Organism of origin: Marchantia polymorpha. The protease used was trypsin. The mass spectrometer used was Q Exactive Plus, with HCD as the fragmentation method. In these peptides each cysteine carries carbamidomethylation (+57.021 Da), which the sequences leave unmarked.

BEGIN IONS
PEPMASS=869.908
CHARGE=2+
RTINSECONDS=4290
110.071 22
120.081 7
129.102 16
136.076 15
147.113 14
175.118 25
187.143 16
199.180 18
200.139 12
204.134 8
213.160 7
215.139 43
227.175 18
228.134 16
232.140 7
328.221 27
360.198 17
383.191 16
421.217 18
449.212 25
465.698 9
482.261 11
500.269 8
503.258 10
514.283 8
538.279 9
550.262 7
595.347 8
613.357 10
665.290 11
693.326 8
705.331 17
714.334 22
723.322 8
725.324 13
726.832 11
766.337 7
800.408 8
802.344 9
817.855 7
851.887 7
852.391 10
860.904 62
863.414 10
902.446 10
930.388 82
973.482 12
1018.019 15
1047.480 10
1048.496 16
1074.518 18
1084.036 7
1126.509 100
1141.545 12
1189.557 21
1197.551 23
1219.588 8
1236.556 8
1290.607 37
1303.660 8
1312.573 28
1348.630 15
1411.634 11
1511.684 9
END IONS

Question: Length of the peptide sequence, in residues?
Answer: Residue count: 15.

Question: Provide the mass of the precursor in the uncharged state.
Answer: Result 1737.801 Da; calc: (m/z − 1.00728) × 2.

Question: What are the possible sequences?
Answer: {"(pyro)-QSLHTDTANWVEQAR": 0.99}

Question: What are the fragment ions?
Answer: 175.118 [y1] | 503.258 [y4] | 902.446 [y7] | 973.482 [y8] | 1074.518 [y9] | 1189.557 [y10] | 1290.607 [y11] | 714.334 [y12(2+)] | 449.212 [b4] | 550.262 [b5] | 665.290 [b6] | 766.337 [b7] | 1236.556 [b11] | 705.331 [y12-H2O(2+)] | 421.217 [a4] | 860.904 [parent-H2O(2+)] | 110.071 [immonium H]
Probable co-eluting peptide: TLIVDAPVPGGDEDGQR [z=2] - 215.139 [b2] | 328.221 [b3] | 360.198 [y3] | 613.357 [b6] | 930.388 [y9] | 1126.509 [y11] | 1197.551 [y12] | 1312.573 [y13] | 1411.634 [y14]